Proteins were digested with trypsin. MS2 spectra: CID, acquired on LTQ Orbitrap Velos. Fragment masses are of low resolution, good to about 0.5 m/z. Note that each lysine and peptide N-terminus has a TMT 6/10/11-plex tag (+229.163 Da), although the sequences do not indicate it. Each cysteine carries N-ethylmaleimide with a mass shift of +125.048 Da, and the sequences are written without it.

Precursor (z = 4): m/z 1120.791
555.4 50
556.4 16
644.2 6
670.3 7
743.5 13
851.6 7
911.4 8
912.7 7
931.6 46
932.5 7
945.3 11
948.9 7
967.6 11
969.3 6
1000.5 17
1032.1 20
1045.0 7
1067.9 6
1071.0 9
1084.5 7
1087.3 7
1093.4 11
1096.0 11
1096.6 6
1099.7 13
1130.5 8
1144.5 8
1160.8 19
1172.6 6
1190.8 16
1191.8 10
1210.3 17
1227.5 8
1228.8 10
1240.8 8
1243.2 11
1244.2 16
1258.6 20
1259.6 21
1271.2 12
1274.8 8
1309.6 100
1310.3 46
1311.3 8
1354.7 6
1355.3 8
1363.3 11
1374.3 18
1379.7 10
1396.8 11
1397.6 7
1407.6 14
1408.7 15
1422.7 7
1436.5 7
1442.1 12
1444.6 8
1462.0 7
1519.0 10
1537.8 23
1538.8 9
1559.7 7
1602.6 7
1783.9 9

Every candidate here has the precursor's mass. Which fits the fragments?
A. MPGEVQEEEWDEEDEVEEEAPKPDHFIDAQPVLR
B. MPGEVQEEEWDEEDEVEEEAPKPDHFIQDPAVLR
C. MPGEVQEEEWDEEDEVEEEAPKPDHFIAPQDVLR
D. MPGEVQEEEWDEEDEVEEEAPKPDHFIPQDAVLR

Option B. Number of matched b and y ions: 19 for A, 23 for B, 19 for C and 19 for D.

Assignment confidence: 99%
Peak annotations: y5+ at 555.4, y6+ at 670.3, y8+ at 911.4, y12+ at 1407.6, y17++ at 1096.0, y18++ at 1160.8, y22++ at 1396.8, y24++ at 1519.0, y33+++ at 1374.3, b4+ at 644.2, b5+ at 743.5, b7+ at 1000.5, b9+ at 1258.6, b10+ at 1444.6, b11+ at 1559.7, b20++ at 1310.3, b26+++ at 1190.8, b28+++ at 1271.2, b29+++ at 1309.6, y22+++ or y14++ at 931.6, y19++ or b18++ at 1210.3, y20++ or b19++ at 1274.8, y5+ isotope at 556.4, y12+ isotope at 1408.7